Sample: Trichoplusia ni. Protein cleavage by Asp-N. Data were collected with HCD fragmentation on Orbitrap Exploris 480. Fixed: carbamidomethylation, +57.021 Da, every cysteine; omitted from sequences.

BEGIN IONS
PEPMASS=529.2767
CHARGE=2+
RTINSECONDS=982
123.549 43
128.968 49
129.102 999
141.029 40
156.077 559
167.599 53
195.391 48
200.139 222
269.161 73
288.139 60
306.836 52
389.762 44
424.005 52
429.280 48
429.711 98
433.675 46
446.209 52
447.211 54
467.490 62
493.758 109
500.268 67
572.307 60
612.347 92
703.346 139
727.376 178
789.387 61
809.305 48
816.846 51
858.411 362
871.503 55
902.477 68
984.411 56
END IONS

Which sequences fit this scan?
1. AKMDKSQIH (0.99)

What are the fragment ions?
156.077 is y1, 858.411 is y7, 200.139 is b2, 727.376 is y6, 493.758 is y8++, 429.711 is y7++, 612.347 is y5, 269.161 is y2, 902.477 is b8, 789.387 is b7, 446.209 is b4

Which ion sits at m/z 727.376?
The signal at m/z 727.376 is annotated y6: the last 6 residues (DKSQIH), charge 1+.

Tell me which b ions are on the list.
b2, b4, b7 and b8.

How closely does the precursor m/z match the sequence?
Theoretical m/z = 529.2766, thus error = +0.2 ppm.